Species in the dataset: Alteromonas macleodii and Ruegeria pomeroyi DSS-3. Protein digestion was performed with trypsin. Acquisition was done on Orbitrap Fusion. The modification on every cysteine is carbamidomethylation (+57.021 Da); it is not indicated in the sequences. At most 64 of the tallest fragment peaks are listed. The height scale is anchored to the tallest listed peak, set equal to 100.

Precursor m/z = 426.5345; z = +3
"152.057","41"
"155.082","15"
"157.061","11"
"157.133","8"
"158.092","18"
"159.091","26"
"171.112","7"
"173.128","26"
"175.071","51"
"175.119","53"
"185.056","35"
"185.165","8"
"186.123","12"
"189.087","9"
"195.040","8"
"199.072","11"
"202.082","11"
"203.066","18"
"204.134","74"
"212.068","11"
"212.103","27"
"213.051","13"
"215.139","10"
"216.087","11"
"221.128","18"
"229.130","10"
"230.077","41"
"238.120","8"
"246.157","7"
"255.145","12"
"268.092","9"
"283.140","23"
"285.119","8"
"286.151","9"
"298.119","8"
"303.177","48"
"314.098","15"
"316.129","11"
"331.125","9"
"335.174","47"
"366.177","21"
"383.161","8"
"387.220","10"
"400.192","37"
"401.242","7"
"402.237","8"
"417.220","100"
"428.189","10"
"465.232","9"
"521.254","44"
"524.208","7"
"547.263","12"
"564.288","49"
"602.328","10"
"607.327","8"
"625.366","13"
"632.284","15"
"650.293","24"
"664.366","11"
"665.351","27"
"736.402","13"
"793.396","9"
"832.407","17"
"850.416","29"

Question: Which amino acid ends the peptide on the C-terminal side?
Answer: Arginine, written R.

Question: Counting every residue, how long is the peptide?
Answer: 13 residues in total.

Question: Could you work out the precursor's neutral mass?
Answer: 1276.582 Da = 3 × (m/z − 1.00728).

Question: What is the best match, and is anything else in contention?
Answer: DNTPGGATFNGAR (99%)

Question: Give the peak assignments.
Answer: 158.092 -> y1-17 | 175.119 -> y1 | 202.082 -> a2 | 212.068 -> b2-18 | 212.103 -> int PGG | 213.051 -> b2-17 | 229.130 -> y2-17 | 230.077 -> b2 | 246.157 -> y2 | 283.140 -> int PGGA | 286.151 -> y3-17 | 303.177 -> y3 | 314.098 -> b3-17 | 331.125 -> b3 | 400.192 -> y4-17 | 417.220 -> y4 | 465.232 -> y10-18^2+ | 524.208 -> b6-18 | 547.263 -> y5-17 | 564.288 -> y5 | 793.396 -> y8 | 832.407 -> y9-18 | 850.416 -> y9